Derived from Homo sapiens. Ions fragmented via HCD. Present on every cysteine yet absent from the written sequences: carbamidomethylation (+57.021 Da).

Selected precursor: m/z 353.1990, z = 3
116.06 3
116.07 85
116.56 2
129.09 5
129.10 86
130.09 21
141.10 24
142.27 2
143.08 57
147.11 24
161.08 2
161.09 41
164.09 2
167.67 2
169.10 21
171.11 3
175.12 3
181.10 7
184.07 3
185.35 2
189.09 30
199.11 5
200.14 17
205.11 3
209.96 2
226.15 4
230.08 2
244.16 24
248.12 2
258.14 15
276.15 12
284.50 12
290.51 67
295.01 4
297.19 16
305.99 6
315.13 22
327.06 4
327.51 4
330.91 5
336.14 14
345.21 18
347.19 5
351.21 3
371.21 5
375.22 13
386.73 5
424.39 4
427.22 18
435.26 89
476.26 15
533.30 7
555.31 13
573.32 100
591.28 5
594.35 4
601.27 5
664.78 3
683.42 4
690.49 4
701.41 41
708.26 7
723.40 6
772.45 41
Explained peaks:
129.10,y1-H2O
130.09,y1-NH3
141.10,internal PA-CO
147.11,y1
161.09,a2
169.10,internal PA
171.11,internal TP-CO
181.10,internal TP-H2O
189.09,b2
199.11,internal TP
200.14,internal AK
226.15,internal KP
258.14,a3
276.15,y2
290.51,y8^3
297.19,internal PAK
347.19,p-H2O^3
351.21,y6^2
375.22,y3
386.73,y7^2
427.22,internal PTVE
435.26,y8^2
555.31,y5-H2O
573.32,y5
594.35,internal PAKPTV
701.41,y6
772.45,y7
Sequences that fit:
- STPAKPTVEK, secure
Formula: C46H80N12O16
Calculated monoisotopic mass: 1056.5815 Da
Matched intensity: 67%
Protein: m7GpppN-mRNA hydrolase (DCP2, Q8IU60)
Residues: 258-267
Neutral mass: 1056.575 Da